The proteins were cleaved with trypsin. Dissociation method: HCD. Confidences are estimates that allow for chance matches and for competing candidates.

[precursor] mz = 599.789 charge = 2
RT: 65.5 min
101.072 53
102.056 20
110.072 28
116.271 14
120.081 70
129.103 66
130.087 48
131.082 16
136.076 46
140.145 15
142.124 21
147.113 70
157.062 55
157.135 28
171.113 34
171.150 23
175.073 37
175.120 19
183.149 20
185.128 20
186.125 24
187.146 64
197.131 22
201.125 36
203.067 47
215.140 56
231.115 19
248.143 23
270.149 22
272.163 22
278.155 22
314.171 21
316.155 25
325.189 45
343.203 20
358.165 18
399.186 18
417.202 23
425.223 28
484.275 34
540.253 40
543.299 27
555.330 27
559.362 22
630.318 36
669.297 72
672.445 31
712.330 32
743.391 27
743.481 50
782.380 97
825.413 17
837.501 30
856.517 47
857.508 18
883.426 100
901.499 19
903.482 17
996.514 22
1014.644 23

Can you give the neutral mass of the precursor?
1197.563 Da [(m/z − 1.00728) × 2].

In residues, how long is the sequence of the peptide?
Length: 10 residues.

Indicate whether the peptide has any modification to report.
None.

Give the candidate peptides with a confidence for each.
{"SDLTIEDFMK": "99%"}

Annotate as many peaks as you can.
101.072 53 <?>
102.056 20 <Imm-E>
110.072 28 <?>
116.271 14 <?>
120.081 70 <Imm-F>
129.103 66 <y1-H2O>
130.087 48 <y1-NH3>
131.082 16 <?>
136.076 46 <?>
140.145 15 <?>
142.124 21 <?>
147.113 70 <y1>
157.062 55 <?>
157.135 28 <?>
171.113 34 <?>
171.150 23 <?>
175.073 37 <a2>
175.120 19 <?>
183.149 20 <?>
185.128 20 <?>
186.125 24 <?>
187.146 64 <?>
197.131 22 <?>
201.125 36 <?>
203.067 47 <b2>
215.140 56 <?>
231.115 19 <?>
248.143 23 <?>
270.149 22 <?>
272.163 22 <?>
278.155 22 <y2>
314.171 21 <?>
316.155 25 <b3>
325.189 45 <?>
343.203 20 <?>
358.165 18 <internal-IED>
399.186 18 <b4-H2O>
417.202 23 <b4>
425.223 28 <y3>
484.275 34 <?>
540.253 40 <y4>
543.299 27 <?>
555.330 27 <?>
559.362 22 <?>
630.318 36 <?>
669.297 72 <y5>
672.445 31 <?>
712.330 32 <?>
743.391 27 <?>
743.481 50 <?>
782.380 97 <y6>
825.413 17 <?>
837.501 30 <?>
856.517 47 <?>
857.508 18 <?>
883.426 100 <y7>
901.499 19 <?>
903.482 17 <?>
996.514 22 <y8>
1014.644 23 <?>
Apparently also in the isolation window: LASAIAITLIGR, charge 2, m/z 599.88; its peaks: y1 175.12; b2 185.13; b3 272.16; b4 343.20; y5 559.36; y6 672.45; y7 743.48; y10 1014.64